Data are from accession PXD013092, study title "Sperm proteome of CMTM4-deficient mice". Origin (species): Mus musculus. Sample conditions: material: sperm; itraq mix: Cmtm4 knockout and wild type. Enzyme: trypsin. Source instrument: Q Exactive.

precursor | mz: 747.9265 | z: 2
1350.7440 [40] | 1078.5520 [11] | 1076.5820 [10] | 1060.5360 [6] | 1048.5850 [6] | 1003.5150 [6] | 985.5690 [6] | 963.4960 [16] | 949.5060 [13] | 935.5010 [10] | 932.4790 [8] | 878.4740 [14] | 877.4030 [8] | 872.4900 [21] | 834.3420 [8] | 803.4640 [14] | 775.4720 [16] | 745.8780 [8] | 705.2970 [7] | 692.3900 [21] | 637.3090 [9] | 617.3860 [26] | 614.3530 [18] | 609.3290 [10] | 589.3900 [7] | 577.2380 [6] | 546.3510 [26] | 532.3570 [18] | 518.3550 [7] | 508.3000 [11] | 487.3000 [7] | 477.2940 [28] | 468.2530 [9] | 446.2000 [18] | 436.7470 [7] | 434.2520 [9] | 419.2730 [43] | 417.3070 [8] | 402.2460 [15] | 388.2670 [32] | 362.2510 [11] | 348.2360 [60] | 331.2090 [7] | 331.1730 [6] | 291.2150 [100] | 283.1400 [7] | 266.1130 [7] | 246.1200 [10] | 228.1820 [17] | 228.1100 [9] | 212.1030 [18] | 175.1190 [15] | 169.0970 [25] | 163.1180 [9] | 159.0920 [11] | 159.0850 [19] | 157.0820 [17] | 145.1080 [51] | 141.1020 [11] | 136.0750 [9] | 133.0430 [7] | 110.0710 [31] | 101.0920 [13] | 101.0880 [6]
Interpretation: [+144.1021]-K[+144.1021]EAWC[+57.0215]LAGK[+144.1021] (99%)
PTMs: an iTRAQ 4-plex tag on the N-terminus, an iTRAQ 4-plex tag on K1, carbamidomethylation on C5 and an iTRAQ 4-plex tag on K9
Formula: C59[13C]9H111N16[15N]3O16S
Mass error: -0.4 ppm
Share of listed intensity explained: 51%
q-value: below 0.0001
Protein: Calicin (Ccin, Q8CDE2)
Location: 400-408
Observed mass: 1493.838 Da
Peak labels:
1350.7440 [40] = unassigned | 1078.5520 [11] = y8 | 1076.5820 [10] = b6 | 1060.5360 [6] = y8-H2O | 1048.5850 [6] = a6 | 1003.5150 [6] = unassigned | 985.5690 [6] = unassigned | 963.4960 [16] = b5 | 949.5060 [13] = y7 | 935.5010 [10] = a5 | 932.4790 [8] = y7-NH3 | 878.4740 [14] = y6 | 877.4030 [8] = unassigned | 872.4900 [21] = unassigned | 834.3420 [8] = unassigned | 803.4640 [14] = b4 | 775.4720 [16] = a4 | 745.8780 [8] = unassigned | 705.2970 [7] = unassigned | 692.3900 [21] = y5 | 637.3090 [9] = unassigned | 617.3860 [26] = b3 | 614.3530 [18] = unassigned | 609.3290 [10] = unassigned | 589.3900 [7] = a3 | 577.2380 [6] = unassigned | 546.3510 [26] = b2 | 532.3570 [18] = y4 | 518.3550 [7] = a2 | 508.3000 [11] = unassigned | 487.3000 [7] = unassigned | 477.2940 [28] = unassigned | 468.2530 [9] = unassigned | 446.2000 [18] = unassigned | 436.7470 [7] = unassigned | 434.2520 [9] = unassigned | 419.2730 [43] = y3 | 417.3070 [8] = b1 | 402.2460 [15] = y3-NH3 | 388.2670 [32] = unassigned | 362.2510 [11] = unassigned | 348.2360 [60] = y2 | 331.2090 [7] = y2-NH3 | 331.1730 [6] = unassigned | 291.2150 [100] = y1 | 283.1400 [7] = unassigned | 266.1130 [7] = unassigned | 246.1200 [10] = unassigned | 228.1820 [17] = unassigned | 228.1100 [9] = unassigned | 212.1030 [18] = unassigned | 175.1190 [15] = unassigned | 169.0970 [25] = unassigned | 163.1180 [9] = unassigned | 159.0920 [11] = W immonium | 159.0850 [19] = unassigned | 157.0820 [17] = unassigned | 145.1080 [51] = cleaved tag | 141.1020 [11] = unassigned | 136.0750 [9] = unassigned | 133.0430 [7] = C(cam) immonium | 110.0710 [31] = unassigned | 101.0920 [13] = unassigned | 101.0880 [6] = unassigned